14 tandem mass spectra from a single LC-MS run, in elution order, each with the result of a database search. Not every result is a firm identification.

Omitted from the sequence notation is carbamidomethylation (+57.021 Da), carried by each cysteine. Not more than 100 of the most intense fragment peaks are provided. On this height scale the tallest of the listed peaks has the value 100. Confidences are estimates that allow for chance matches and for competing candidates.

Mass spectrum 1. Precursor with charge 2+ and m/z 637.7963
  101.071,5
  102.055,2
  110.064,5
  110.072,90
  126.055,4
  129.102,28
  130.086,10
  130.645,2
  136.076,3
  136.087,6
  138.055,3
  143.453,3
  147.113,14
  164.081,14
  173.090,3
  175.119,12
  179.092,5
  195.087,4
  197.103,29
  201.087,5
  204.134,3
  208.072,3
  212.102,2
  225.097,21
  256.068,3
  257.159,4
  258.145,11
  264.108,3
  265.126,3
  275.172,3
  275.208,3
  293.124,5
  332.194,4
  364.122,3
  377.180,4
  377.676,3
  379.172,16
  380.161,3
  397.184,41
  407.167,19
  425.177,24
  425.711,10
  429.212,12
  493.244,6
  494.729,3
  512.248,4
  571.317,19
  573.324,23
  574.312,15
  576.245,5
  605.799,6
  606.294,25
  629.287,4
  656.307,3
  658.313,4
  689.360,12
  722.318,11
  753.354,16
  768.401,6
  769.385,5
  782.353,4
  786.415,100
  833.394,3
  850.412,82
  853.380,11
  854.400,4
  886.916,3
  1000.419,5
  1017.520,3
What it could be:
* AESHPPYAM[Oxidation]QK - 0.99
Matched peaks:
immonium Q 101.071
immonium E 102.055
immonium H 110.072
y1-H2O 129.102
y1-NH3 130.086
immonium Y 136.076
y1 147.113
a2 173.090
b2 201.087
y2-H2O 257.159
y2-NH3 258.145
y2 275.172
y6^2 377.180
a4 397.184
b4-H2O 407.167
b4 425.177
y7^2 425.711
PPYA internal 429.212
y4 493.244
PPYAM[Oxidation] internal 576.245
p-CH4SO^2 605.799
p-NH3^2 629.287
y5 656.307
y6-CH4SO 689.360
y6 753.354
b7 782.353
y7-CH4SO 786.415
y7-NH3 833.394
y7 850.412
b8 853.380
b9 1000.419

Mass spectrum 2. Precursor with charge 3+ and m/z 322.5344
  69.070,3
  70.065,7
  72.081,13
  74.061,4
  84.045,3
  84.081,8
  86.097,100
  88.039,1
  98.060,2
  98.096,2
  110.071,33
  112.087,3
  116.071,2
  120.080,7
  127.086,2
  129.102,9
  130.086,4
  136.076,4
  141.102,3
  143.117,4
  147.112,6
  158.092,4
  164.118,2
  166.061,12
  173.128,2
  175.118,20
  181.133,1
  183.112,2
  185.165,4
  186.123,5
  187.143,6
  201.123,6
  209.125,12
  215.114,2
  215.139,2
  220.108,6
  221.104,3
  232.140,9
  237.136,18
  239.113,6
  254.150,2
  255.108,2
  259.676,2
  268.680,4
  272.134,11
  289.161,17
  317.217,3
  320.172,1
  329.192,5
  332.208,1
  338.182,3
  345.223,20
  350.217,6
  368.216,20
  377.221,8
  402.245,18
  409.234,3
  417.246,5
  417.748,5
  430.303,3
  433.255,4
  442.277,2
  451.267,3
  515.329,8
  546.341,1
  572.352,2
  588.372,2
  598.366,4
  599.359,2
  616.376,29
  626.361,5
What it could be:
* LVHTLINR - 0.99
Matched peaks:
immonium V 72.081
immonium T 74.061
immonium L/I 86.097
immonium H 110.071
immonium R-NH3 112.087
y1-NH3 158.092
y1 175.118
a2 185.165
TL-CO internal 187.143
TL internal 215.139
HT-H2O internal 221.104
VH internal 237.136
HT internal 239.113
y2-NH3 272.134
y2 289.161
VHT-H2O internal 320.172
b3-H2O 332.208
VHT internal 338.182
b3 350.217
y6-H2O^2 368.216
y6^2 377.221
y3 402.245
y7-H2O^2 417.748
b4-H2O 433.255
b4 451.267
y4 515.329
b5-H2O 546.341
y5-H2O 598.366
y5 616.376

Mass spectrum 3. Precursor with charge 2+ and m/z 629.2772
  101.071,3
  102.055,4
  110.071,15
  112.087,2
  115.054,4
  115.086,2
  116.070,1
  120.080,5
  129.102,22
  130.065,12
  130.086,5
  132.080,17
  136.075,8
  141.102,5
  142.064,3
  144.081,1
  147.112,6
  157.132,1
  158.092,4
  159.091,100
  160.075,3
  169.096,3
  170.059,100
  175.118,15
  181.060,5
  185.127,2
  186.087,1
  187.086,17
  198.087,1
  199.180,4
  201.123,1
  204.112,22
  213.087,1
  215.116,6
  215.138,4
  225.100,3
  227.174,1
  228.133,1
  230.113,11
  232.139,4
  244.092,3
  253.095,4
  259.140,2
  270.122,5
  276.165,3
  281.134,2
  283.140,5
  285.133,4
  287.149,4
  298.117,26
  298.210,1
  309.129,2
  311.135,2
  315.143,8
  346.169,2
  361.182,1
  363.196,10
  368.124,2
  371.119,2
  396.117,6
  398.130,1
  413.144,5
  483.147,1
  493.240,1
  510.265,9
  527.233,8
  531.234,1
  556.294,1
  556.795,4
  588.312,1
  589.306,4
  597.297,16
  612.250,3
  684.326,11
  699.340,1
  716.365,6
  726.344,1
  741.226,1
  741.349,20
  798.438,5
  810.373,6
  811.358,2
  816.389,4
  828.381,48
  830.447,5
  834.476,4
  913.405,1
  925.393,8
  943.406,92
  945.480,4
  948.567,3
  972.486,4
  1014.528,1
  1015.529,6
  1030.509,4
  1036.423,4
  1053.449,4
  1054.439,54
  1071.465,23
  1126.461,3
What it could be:
* WQDSGSSFSTR - 0.99
Matched peaks:
immonium Q 101.071
immonium R-NH3 112.087
immonium F 120.080
y1-NH3 158.092
immonium W 159.091
y1 175.118
QD internal 244.092
y2-NH3 259.140
y2 276.165
a2 287.149
b2-NH3 298.117
b2 315.143
y3-NH3 346.169
y3 363.196
b3-NH3 413.144
y4-NH3 493.240
y4 510.265
y10-H2O^2 527.233
y5 597.297
y6 684.326
y7 741.349
y8-H2O 810.373
y8-NH3 811.358
y8 828.381
y9-H2O 925.393
y9 943.406
y10-H2O 1053.449
y10-NH3 1054.439
y10 1071.465

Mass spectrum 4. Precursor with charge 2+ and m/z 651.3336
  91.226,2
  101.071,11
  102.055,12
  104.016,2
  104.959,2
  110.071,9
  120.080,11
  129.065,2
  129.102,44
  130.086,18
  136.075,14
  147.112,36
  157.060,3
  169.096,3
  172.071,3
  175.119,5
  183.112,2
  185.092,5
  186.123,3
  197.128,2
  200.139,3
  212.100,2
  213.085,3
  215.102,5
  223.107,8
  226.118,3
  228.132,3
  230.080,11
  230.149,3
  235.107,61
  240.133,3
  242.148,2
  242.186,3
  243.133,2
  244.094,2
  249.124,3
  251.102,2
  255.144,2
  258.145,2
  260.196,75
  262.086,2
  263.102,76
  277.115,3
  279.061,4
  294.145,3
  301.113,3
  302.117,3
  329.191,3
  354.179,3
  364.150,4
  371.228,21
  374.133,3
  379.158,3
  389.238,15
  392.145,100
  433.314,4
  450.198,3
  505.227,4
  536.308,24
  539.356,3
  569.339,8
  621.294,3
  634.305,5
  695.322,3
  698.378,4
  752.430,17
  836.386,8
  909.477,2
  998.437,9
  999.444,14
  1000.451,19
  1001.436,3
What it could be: no peptide assigned

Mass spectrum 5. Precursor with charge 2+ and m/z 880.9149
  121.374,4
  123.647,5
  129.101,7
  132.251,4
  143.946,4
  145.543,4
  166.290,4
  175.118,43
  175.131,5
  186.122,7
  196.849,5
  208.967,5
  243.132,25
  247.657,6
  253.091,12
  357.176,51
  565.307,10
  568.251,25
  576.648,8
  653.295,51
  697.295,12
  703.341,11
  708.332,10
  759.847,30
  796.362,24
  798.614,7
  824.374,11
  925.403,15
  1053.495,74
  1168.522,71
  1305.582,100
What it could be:
* IENVHDKEVEFMDR - 0.99
Matched peaks:
y1 175.118
b2 243.132
HD internal 253.091
b3 357.176
y4 568.251
y10^2 653.295
y5 697.295
b6 708.332
y12^2 759.847
y6 796.362
y13^2 824.374
y7 925.403
y8 1053.495
y9 1168.522
y10 1305.582

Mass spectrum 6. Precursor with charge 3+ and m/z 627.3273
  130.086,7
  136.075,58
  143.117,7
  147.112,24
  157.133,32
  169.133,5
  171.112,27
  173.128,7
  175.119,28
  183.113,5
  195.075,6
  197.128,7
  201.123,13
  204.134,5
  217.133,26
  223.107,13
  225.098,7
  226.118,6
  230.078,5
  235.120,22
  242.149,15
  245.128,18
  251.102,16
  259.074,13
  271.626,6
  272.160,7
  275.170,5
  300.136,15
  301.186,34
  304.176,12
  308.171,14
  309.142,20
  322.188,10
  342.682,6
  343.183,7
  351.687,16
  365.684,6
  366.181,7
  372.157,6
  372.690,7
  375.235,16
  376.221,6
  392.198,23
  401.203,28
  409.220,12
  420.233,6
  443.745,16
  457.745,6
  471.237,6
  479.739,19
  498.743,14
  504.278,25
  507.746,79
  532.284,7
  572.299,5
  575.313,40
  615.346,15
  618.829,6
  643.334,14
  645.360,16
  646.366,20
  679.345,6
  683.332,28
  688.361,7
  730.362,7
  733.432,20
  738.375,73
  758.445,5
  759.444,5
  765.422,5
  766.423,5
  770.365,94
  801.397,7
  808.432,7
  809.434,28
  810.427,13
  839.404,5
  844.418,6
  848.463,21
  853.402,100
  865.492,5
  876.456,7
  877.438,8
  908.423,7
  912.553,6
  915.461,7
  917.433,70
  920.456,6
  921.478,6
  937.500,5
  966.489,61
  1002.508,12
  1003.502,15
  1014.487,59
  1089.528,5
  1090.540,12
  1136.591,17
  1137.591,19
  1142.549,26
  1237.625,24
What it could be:
* AIHSPHTGIIDYAEVTR - 0.99
Matched peaks:
immonium Y 136.075
a2 157.133
y1 175.119
TGI internal 272.160
b3-H2O 304.176
b3 322.188
b7^2 372.690
y3 375.235
b8-H2O^2 392.198
b8^2 401.203
b4 409.220
b9^2 457.745
y4 504.278
y5 575.313
b6 643.334
y12-NH3^2 679.345
y6 738.375
b8 801.397
b16-H2O^2 844.418
y7 853.402
y8 966.489
y10 1136.591
y10 M+1 1137.591
y11 1237.625

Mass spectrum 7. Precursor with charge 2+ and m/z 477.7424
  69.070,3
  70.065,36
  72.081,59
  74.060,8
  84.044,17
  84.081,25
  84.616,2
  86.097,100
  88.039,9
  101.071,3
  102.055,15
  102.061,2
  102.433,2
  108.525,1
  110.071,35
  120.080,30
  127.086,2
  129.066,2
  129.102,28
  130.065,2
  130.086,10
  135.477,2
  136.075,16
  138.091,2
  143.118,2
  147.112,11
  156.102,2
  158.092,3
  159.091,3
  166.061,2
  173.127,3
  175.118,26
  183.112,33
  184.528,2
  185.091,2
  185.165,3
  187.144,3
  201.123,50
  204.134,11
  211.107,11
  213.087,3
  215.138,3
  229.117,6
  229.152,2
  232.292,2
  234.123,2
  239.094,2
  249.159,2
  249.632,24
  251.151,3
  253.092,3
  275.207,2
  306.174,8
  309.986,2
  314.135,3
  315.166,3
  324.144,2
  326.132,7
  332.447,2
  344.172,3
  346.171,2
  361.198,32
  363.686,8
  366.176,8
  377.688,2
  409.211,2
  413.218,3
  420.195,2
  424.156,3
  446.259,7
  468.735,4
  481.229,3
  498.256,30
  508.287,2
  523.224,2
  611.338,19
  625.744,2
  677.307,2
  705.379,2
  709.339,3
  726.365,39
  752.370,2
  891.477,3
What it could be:
* EVDLHWR - 0.99
Matched peaks:
immonium V 72.081
immonium E-H2O 84.044
immonium L/I 86.097
immonium D 88.039
a1 102.055
immonium H 110.071
y1-NH3 158.092
immonium W 159.091
y1 175.118
a2 201.123
b2-H2O 211.107
b2 229.117
LH internal 251.151
y4^2 306.174
HW internal 324.144
b3-H2O 326.132
y2-NH3 344.172
y2 361.198
y5^2 363.686
DLH internal 366.176
y6^2 413.218
p-H2O^2 468.735
y3-NH3 481.229
y3 498.256
y4 611.338
y5-NH3 709.339
y5 726.365

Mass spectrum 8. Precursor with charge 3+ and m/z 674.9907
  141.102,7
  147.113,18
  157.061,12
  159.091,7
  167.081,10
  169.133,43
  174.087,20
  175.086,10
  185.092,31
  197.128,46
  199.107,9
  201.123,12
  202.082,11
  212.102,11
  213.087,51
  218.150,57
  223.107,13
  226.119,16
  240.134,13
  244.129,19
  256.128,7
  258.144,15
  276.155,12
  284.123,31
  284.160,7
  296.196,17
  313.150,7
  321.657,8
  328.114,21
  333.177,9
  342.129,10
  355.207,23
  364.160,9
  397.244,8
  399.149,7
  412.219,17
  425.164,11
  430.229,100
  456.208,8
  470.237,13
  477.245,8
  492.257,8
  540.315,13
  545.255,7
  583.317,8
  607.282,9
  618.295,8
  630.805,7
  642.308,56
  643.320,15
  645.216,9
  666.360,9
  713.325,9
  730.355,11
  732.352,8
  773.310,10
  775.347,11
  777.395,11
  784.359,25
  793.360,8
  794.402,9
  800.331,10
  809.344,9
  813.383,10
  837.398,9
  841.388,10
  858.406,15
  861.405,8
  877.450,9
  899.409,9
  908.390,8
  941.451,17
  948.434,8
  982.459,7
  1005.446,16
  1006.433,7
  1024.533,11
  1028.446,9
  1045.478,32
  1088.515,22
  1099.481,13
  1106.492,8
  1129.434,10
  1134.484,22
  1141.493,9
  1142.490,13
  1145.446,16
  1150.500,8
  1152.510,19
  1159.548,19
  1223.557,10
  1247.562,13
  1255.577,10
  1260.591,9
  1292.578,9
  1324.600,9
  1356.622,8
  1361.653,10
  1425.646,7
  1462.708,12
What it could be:
* NSPVVTTTAFM[Oxidation]QM[Oxidation]LDHAK - 0.99
Matched peaks:
y1 147.113
a2 174.087
y2-NH3 201.123
b2 202.082
y2 218.150
SPV internal 284.160
PVV internal 296.196
y3 355.207
PVVT internal 397.244
y4 470.237
y5 583.317
y6-CH4SO 666.360
y12^2 713.325
y6 730.355
y14^2 813.383
y7-NH3 841.388
y7 858.406
y8-CH4SO 941.451
y8 1005.446
y9-CH4SO 1088.515
y9 1152.510
y10-CH4SO 1159.548
y10 1223.557
y11 1324.600
y12-CH4SO 1361.653
y12 1425.646

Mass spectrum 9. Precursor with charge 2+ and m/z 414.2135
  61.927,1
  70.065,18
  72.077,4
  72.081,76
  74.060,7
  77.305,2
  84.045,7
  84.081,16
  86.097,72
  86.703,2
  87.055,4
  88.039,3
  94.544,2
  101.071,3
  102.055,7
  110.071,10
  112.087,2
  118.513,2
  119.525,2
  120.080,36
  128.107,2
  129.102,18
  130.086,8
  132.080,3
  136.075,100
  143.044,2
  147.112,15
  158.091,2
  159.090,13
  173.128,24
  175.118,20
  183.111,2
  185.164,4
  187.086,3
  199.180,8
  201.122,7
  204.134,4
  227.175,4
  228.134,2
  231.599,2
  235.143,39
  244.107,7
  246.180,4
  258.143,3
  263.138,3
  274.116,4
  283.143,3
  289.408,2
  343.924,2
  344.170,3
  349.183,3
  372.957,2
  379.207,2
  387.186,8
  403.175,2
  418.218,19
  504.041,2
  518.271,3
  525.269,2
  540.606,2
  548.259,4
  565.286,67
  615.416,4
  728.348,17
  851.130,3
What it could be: unassigned

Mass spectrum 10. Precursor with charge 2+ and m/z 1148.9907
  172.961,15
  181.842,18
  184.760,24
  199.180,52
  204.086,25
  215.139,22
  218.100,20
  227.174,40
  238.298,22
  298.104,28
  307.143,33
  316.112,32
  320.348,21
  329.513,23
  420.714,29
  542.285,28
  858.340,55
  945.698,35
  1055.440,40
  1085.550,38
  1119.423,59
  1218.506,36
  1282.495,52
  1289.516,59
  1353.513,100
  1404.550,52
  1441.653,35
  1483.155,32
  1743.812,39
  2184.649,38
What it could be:
* IIEGESSLDAYNM[Oxidation]CYDLCK - 0.90
Matched peaks:
a2 199.180
b2 227.174
EGE-H2O internal 298.104
y2 307.143
EGE internal 316.112
b5 542.285
y6 858.340
y8 1119.423
y9 1282.495
y10-CH4SO 1289.516
y10 1353.513
y11-CH4SO 1404.550

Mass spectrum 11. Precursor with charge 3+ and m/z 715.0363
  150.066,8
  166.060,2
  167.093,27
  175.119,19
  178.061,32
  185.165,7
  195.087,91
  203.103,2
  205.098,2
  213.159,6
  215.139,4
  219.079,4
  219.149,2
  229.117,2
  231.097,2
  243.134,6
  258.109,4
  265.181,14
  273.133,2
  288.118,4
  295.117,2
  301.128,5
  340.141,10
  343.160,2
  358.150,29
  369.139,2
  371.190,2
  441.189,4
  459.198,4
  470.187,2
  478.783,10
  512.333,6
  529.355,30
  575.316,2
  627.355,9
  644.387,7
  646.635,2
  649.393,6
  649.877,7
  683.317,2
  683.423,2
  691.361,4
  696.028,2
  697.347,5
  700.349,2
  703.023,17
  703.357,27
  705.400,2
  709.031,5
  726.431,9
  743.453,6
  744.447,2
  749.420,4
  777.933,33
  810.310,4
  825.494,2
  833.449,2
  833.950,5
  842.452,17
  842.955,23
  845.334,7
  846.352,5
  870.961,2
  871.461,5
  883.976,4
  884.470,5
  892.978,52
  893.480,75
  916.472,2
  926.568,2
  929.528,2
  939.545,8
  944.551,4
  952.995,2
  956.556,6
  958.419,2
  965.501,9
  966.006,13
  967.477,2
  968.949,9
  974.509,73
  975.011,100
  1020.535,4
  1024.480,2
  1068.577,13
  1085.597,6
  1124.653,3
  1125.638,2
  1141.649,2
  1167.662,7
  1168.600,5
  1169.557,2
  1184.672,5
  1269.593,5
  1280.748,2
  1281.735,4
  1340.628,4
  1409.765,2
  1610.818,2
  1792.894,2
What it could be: unassigned

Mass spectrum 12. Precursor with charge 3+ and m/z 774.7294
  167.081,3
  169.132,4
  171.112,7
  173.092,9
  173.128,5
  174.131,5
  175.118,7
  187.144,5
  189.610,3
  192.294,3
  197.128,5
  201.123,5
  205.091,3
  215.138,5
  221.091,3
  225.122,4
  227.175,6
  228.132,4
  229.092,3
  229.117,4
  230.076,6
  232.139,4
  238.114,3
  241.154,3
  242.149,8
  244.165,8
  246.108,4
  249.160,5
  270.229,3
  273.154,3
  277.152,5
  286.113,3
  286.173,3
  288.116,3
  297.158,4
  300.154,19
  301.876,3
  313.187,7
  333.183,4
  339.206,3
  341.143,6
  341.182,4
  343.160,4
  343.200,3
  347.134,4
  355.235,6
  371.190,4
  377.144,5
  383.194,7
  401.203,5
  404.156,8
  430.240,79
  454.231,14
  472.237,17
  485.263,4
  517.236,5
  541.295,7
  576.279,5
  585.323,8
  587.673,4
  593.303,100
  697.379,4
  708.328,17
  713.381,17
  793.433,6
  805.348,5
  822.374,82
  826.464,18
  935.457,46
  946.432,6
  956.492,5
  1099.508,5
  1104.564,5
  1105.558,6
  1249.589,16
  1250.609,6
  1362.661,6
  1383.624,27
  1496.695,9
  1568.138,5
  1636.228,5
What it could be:
* TALDAIQILGGNGYINDYPTGR - 0.99
Matched peaks:
LG internal 171.112
b2 173.092
y1 175.118
LD-CO internal 201.123
GY internal 221.091
IL internal 227.175
IN internal 228.132
GGN internal 229.092
LD internal 229.117
ND internal 230.076
y2 232.139
IQ internal 242.149
YI-CO internal 249.160
YI internal 277.152
GGNG internal 286.113
b3 286.173
y5^2 297.158
ALD internal 300.154
AIQ internal 313.187
y3 333.183
IND internal 343.160
IQI internal 355.235
ALDA internal 371.190
b4-H2O 383.194
b4 401.203
y4 430.240
b5-H2O 454.231
b5 472.237
y5-NH3 576.279
b6 585.323
y5 593.303
y6 708.328
b7 713.381
y7-NH3 805.348
y7 822.374
b8 826.464
y8 935.457
y13 1383.624
y14 1496.695

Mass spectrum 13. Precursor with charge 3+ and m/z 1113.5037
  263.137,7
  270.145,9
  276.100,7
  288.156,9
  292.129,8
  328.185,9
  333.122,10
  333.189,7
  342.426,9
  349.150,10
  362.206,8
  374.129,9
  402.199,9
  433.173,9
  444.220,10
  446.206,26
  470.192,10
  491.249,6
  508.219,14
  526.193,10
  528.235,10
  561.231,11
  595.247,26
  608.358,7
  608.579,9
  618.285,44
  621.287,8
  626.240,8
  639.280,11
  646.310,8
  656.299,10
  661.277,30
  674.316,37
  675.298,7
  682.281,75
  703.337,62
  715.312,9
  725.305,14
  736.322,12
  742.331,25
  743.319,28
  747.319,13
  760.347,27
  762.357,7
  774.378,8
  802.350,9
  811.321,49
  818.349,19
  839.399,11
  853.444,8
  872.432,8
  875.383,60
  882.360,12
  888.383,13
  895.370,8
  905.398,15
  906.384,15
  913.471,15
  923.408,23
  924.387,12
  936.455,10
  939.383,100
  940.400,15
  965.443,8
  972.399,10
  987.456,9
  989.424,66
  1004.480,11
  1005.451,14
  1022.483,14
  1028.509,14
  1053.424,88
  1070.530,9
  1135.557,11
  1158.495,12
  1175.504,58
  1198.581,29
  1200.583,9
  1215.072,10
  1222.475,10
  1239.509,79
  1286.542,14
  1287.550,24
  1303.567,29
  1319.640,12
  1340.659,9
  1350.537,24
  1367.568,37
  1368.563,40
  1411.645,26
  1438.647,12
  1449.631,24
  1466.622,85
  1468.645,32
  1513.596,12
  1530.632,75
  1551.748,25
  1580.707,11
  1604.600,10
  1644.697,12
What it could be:
* SSLNSGDVYVLDLGM[Oxidation]QIYQWNGAESSGM[Oxidation]ER - 0.99
Matched peaks:
VY internal 263.137
b3-H2O 270.145
M[Oxidation]Q internal 276.100
b3 288.156
YQ internal 292.129
VLD internal 328.185
GM[Oxidation]Q internal 333.122
VYV internal 362.206
NSGD internal 374.129
b4 402.199
y8-NH3^2 433.173
y4-CH4SO 444.220
LGM[Oxidation]Q internal 446.206
y9^2 470.192
YVLD internal 491.249
y4 508.219
b6-H2O 528.235
y5 595.247
y6-CH4SO 618.285
b7 661.277
y6 682.281
b8-H2O 742.331
b8-NH3 743.319
b8 760.347
y7 811.321
y9-CH4SO 875.383
y8 882.360
b9-H2O 905.398
b9-NH3 906.384
b9 923.408
y9 939.383
y10-CH4SO 989.424
b10-H2O 1004.480
b10-NH3 1005.451
b10 1022.483
y10 1053.424
b11 1135.557
y11-CH4SO 1175.504
y11-NH3 1222.475
y11 1239.509
y12-CH4SO 1303.567
y12-NH3 1350.537
y12 1367.568
y12 M+1 1368.563
y13-CH4SO 1466.622
y13-NH3 1513.596
y13 1530.632

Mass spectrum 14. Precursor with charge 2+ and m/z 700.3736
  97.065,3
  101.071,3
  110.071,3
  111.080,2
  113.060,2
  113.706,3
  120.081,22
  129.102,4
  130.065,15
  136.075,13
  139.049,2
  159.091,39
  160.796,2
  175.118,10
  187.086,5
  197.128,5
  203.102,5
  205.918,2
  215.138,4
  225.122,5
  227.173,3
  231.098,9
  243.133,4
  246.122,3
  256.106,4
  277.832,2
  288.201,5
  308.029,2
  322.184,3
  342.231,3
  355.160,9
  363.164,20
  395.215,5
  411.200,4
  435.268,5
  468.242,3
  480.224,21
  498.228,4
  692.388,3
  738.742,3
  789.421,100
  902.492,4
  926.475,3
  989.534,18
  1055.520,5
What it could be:
* [Gln->pyro-Glu]-QIWSLPQELFR - 0.99
Matched peaks:
immonium Q 101.071
immonium F 120.081
immonium W 159.091
y1 175.118
a2 197.128
EL-CO internal 215.138
b2 225.122
EL internal 243.133
y2 322.184
PQE internal 355.160
y6^2 395.215
b3 411.200
y3 435.268
LPQE internal 468.242
b4-H2O 480.224
b4 498.228
y6 789.421
y7 902.492
y8 989.534

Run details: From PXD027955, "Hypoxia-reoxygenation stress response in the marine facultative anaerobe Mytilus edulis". The sample comes from Mytilus edulis. The protein sample was treated with trypsin for digestion. Measurements were performed with Q Exactive as the instrument.